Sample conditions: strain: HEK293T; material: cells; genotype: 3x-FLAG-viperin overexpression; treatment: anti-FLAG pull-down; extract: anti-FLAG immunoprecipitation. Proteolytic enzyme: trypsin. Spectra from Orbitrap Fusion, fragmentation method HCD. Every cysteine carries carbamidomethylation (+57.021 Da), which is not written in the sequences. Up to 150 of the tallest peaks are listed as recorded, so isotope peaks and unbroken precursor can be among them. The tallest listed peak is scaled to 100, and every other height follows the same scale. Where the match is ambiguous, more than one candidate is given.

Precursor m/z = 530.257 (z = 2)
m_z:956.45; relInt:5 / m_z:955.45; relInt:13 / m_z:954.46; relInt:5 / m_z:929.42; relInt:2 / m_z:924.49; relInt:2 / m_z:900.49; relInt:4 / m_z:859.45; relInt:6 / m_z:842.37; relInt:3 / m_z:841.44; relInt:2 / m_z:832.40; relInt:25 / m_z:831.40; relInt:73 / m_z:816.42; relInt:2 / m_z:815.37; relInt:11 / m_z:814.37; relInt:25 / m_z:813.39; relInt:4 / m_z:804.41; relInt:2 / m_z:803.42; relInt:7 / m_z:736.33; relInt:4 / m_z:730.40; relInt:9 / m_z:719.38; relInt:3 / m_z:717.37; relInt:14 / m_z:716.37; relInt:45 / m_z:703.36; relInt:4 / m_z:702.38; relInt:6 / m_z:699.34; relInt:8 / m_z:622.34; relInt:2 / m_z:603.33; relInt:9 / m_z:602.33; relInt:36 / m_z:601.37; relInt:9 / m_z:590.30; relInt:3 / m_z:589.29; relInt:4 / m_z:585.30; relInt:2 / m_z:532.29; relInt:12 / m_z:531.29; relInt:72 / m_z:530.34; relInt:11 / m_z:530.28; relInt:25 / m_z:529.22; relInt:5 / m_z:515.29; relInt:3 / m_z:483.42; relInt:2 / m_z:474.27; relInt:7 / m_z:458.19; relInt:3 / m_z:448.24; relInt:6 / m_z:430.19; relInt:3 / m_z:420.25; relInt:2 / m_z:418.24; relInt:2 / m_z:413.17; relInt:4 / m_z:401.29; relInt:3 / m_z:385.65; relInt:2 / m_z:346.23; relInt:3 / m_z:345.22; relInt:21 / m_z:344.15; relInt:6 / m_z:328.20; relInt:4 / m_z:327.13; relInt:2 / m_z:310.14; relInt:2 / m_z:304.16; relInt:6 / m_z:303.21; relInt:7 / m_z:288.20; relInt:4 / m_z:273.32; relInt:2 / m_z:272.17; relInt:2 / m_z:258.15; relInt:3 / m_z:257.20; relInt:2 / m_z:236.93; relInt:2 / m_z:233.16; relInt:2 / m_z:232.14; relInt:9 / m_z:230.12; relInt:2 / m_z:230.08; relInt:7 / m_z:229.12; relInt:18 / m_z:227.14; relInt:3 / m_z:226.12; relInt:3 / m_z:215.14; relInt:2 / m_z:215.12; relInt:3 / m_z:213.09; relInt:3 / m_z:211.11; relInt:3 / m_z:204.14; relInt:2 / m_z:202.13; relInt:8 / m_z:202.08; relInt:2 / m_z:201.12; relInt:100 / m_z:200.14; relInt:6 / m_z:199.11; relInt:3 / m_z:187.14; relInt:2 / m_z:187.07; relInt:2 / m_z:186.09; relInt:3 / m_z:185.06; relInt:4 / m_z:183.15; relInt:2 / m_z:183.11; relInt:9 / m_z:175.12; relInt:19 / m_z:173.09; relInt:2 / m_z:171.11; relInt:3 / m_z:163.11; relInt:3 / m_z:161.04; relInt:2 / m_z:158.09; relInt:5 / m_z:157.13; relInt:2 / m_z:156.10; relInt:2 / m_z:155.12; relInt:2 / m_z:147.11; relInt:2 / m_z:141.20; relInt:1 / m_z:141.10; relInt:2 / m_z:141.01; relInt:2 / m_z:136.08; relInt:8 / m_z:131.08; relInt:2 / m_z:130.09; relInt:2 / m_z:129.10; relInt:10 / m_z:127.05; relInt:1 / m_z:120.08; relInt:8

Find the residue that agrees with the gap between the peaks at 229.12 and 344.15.
The separation is 115.03, consistent with aspartate (D) at residue mass 115.03.

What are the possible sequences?
DLDNAGELGR 99%

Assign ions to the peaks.
y1 at 175.12, y2 at 232.14, y3 at 345.22, y4 at 474.27, y6 at 602.33, y7 at 716.37, y8 at 831.40, b2 at 229.12, b3 at 344.15, b4 at 458.19, y1-NH3 at 158.09, y2-NH3 at 215.12, y3-NH3 at 328.20, y6-NH3 at 585.30, y7-NH3 at 699.34, y8-H2O at 813.39, y8-NH3 at 814.37, b2-H2O at 211.11, a2 at 201.12, a4 at 430.19, int(LG) at 171.11, int(NA) at 186.09, int(GE) at 187.07, int(DN-CO) at 202.08, int(DN) at 230.08, a2 13C at 202.13, b2 13C at 230.12, y3 13C at 346.23, y6 13C at 603.33, y7 13C at 717.37, y8-NH3 13C at 815.37, y8 13C at 832.40

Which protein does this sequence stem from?
DNA-directed RNA polymerase I subunit RPA1 (POLR1A, O95602), residues 1376 to 1385.

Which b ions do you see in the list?
b2, b3 and b4.

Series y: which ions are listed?
y1, y2, y3, y4, y6, y7 and y8.